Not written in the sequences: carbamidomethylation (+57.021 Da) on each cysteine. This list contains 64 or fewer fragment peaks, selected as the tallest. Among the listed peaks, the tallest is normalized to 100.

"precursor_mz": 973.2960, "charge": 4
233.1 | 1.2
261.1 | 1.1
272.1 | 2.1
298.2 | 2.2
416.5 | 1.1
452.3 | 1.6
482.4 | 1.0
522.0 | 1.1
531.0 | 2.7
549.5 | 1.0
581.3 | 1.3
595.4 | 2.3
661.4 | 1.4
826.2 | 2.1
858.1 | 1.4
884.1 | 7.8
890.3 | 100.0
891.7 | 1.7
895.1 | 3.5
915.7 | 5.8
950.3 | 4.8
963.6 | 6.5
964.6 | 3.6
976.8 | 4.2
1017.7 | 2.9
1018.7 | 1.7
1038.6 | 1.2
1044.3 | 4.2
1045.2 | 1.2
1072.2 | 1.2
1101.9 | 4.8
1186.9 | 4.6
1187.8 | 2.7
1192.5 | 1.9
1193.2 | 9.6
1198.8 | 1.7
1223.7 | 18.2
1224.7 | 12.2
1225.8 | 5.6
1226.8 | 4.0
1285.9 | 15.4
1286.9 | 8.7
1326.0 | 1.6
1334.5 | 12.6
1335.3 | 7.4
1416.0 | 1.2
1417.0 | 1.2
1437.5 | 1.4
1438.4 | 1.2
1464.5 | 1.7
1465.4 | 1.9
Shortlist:
  KPLLPSLTLPYPPTGLDTSPGESERLIPVILPPEPR, probability 90%
Formula: C180H293N43O52 | Precursor error: -1.4 ppm | Cleavages seen: 11 of 35 | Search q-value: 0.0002 | Protein's organism: Mus musculus | Residues whose order the peaks leave open: K1-L9, P13-T14, G15-L16, T18-S19, P20-I27, P28-L31, P32-E34, P35-R36
Labelled peaks:
233.1 | 1.2 [?]
261.1 | 1.1 [?]
272.1 | 2.1 [y2+]
298.2 | 2.2 [y5++]
416.5 | 1.1 [?]
452.3 | 1.6 [?]
482.4 | 1.0 [?]
522.0 | 1.1 [?]
531.0 | 2.7 [b10++]
549.5 | 1.0 [?]
581.3 | 1.3 [?]
595.4 | 2.3 [y5+]
661.4 | 1.4 [?]
826.2 | 2.1 [?]
858.1 | 1.4 [?]
884.1 | 7.8 [?]
890.3 | 100.0 [y25+++]
891.7 | 1.7 [?]
895.1 | 3.5 [?]
915.7 | 5.8 [?]
950.3 | 4.8 [y17++]
963.6 | 6.5 [b9+]
964.6 | 3.6 [b9+ 13C]
976.8 | 4.2 [y27+++]
1017.7 | 2.9 [y9+]
1018.7 | 1.7 [y9+ 13C]
1038.6 | 1.2 [?]
1044.3 | 4.2 [y19++]
1045.2 | 1.2 [?]
1072.2 | 1.2 [?]
1101.9 | 4.8 [y20++]
1186.9 | 4.6 [y22++]
1187.8 | 2.7 [?]
1192.5 | 1.9 [?]
1193.2 | 9.6 [?]
1198.8 | 1.7 [?]
1223.7 | 18.2 [b11+]
1224.7 | 12.2 [b11+ 13C]
1225.8 | 5.6 [?]
1226.8 | 4.0 [?]
1285.9 | 15.4 [y24++]
1286.9 | 8.7 [?]
1326.0 | 1.6 [?]
1334.5 | 12.6 [y25++]
1335.3 | 7.4 [?]
1416.0 | 1.2 [?]
1417.0 | 1.2 [?]
1437.5 | 1.4 [?]
1438.4 | 1.2 [?]
1464.5 | 1.7 [?]
1465.4 | 1.9 [?]

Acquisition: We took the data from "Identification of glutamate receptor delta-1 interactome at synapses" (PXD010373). The sample derives from Mus musculus. Digested with trypsin. Tandem mass spectra were obtained on Orbitrap Fusion Lumos by means of HCD fragmentation. Fragments were measured at unit resolution, so match them within 0.5 m/z.